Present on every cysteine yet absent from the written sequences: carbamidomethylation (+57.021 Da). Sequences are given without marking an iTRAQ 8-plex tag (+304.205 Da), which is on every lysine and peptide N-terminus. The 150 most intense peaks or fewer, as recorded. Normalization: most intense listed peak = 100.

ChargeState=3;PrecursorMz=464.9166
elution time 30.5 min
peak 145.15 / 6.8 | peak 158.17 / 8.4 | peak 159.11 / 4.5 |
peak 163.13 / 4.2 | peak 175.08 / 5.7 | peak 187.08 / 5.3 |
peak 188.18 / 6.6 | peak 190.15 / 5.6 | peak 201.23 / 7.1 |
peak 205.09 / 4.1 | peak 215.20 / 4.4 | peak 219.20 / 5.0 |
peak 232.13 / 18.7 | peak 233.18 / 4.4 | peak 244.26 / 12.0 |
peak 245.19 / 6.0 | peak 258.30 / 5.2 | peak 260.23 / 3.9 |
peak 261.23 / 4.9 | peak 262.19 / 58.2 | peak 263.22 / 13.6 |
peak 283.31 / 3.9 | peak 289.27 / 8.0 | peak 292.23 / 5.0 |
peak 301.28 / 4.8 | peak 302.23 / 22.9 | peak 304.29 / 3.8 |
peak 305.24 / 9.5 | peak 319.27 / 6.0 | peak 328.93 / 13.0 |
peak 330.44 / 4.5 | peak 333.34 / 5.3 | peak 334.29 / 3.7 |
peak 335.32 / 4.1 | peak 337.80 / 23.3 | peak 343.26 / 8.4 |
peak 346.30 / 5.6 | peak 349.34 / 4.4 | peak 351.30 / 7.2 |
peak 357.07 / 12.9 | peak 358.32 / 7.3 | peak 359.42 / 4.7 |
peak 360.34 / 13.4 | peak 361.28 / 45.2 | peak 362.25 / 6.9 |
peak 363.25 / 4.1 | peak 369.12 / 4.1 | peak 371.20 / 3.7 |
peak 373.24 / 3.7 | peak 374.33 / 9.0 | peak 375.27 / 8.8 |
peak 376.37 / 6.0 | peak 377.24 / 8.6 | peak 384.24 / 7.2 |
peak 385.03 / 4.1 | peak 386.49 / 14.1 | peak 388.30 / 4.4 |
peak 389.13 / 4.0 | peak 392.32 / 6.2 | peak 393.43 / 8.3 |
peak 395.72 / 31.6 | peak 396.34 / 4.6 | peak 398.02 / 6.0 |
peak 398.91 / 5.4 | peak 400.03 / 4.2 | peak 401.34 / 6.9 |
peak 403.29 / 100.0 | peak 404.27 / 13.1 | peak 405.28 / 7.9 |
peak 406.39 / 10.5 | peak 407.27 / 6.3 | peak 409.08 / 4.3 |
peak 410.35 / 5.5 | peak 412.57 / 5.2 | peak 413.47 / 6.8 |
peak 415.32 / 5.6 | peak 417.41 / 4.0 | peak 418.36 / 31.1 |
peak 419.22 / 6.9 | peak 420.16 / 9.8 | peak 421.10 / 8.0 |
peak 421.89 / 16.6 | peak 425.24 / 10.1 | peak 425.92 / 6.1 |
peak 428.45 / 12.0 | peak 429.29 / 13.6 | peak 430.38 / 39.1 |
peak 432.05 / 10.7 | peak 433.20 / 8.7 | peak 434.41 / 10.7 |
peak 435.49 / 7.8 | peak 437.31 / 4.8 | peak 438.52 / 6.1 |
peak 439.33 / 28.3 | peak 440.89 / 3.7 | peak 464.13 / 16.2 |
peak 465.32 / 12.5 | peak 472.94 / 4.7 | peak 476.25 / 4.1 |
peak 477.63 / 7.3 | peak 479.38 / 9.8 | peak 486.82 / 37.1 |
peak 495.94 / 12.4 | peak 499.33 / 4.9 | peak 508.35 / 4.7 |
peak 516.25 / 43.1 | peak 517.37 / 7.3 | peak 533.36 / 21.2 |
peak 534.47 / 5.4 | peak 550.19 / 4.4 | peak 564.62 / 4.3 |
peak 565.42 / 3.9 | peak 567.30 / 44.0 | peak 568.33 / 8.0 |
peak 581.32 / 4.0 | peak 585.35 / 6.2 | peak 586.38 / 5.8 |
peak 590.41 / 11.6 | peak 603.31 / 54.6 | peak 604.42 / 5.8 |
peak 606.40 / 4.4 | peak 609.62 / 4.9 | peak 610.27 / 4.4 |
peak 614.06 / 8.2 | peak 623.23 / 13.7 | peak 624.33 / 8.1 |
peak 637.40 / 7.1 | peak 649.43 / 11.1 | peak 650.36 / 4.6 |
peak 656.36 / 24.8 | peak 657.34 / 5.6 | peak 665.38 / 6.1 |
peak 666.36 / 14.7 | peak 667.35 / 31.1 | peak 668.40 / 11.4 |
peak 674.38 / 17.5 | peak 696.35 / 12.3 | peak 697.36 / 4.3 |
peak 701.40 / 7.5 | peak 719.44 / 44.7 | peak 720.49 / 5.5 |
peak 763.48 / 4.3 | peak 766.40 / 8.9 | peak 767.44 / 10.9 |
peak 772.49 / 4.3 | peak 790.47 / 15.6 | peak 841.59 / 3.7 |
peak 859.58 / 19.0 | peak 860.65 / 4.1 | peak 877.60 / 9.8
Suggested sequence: LDGEASINNR (prob. 0.99)
PTMs: only the fixed ones
Molecular formula: C50[13C]7H97N18[15N]O21
Calculated monoisotopic mass: 1391.7312 Da
Error: -2.3 ppm
Intensity explained: 36%
Observed mass: 1391.728 Da
Matched peaks: 403.29: y3; 603.31: y5; 719.44: b4; 516.25: y4; 430.38: b6-H2O^2+; 486.82: b7-H2O^2+; 395.72: b5^2+; 418.36: b1; 439.33: b6^2+; 337.80: y6^2+; 302.23: y5^2+; 533.36: b2; 674.38: y6; 790.47: b5; 404.27: y3 13C; 495.94: b7^2+; 590.41: b3; 158.17: y1-NH3; 289.27: y2; 517.37: y4 13C; 419.22: b1 13C; 604.42: y5 13C; 175.08: y1; 720.49: b4 13C; 534.47: b2 13C

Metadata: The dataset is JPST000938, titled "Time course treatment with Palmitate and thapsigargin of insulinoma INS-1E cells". Sample source (organism): Rattus rattus. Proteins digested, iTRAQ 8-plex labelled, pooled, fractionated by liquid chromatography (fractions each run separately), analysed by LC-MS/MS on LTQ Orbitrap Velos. Peptides were generated by digestion with trypsin. Fragmentation by CID; spectra measured on LTQ Orbitrap Velos. Low-resolution MS/MS; allow 0.5 m/z on fragment masses.